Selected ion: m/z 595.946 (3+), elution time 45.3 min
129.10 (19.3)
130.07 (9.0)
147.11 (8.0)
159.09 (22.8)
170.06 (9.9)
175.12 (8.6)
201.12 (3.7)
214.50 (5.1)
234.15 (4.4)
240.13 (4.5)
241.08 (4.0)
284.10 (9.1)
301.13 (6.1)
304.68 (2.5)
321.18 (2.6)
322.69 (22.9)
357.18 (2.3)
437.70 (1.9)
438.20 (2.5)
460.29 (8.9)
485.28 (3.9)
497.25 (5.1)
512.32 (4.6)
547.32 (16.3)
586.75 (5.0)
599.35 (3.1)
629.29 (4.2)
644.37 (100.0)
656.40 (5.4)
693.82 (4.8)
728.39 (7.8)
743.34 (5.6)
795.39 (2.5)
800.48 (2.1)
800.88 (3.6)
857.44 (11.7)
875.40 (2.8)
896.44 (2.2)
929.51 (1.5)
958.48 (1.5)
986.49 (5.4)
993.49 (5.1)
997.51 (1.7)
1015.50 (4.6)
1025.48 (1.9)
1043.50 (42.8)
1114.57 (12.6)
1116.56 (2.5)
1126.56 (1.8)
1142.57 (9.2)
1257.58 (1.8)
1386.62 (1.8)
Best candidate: WNVEMESSRFQASSK
Match probability: 0.99
Lower-ranked matches: none found
Modified residues: none; Molecular formula: C76H116N22O26S; Theoretical neutral mass: 1784.8152 Da; Bond coverage: 8 of 14; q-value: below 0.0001; Protein match: Protein IWS1 homolog (Iws1, Q8C1D8); Stretches of unproven order: W1-N2, S7-A12
What each peak is:
129.10 (19.3) [y1-H2O]
130.07 (9.0) [?]
147.11 (8.0) [y1]
159.09 (22.8) [W immonium]
170.06 (9.9) [?]
175.12 (8.6) [?]
201.12 (3.7) [?]
214.50 (5.1) [?]
234.15 (4.4) [y2]
240.13 (4.5) [?]
241.08 (4.0) [?]
284.10 (9.1) [b2-NH3]
301.13 (6.1) [b2]
304.68 (2.5) [?]
321.18 (2.6) [y3]
322.69 (22.9) [?]
357.18 (2.3) [?]
437.70 (1.9) [?]
438.20 (2.5) [?]
460.29 (8.9) [?]
485.28 (3.9) [?]
497.25 (5.1) [?]
512.32 (4.6) [?]
547.32 (16.3) [?]
586.75 (5.0) [?]
599.35 (3.1) [?]
629.29 (4.2) [y11(2+)]
644.37 (100.0) [?]
656.40 (5.4) [?]
693.82 (4.8) [y12(2+)]
728.39 (7.8) [?]
743.34 (5.6) [y13(2+)]
795.39 (2.5) [?]
800.48 (2.1) [?]
800.88 (3.6) [?]
857.44 (11.7) [?]
875.40 (2.8) [?]
896.44 (2.2) [?]
929.51 (1.5) [?]
958.48 (1.5) [?]
986.49 (5.4) [?]
993.49 (5.1) [?]
997.51 (1.7) [y9]
1015.50 (4.6) [?]
1025.48 (1.9) [?]
1043.50 (42.8) [?]
1114.57 (12.6) [?]
1116.56 (2.5) [?]
1126.56 (1.8) [y10]
1142.57 (9.2) [?]
1257.58 (1.8) [y11]
1386.62 (1.8) [y12]
Probably co-isolated: IRLESEEEGVPSTAIR, 3+, precursor 595.98. Ions: 175.12 y1, 460.29 y4, 512.32 b4, 547.32 y5, 599.35 b5, 644.37 y6, 728.39 b6, 857.44 b7, 1043.50 b9, 1142.57 b10

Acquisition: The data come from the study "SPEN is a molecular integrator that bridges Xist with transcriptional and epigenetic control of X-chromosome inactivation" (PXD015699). organism=Mus musculus. Sample details: material: nuclear extract; extract: GFP-trap immunoprecipitate. Enzyme used for proteolysis: trypsin. Which instrument and fragmentation? Q Exactive HF-X and HCD.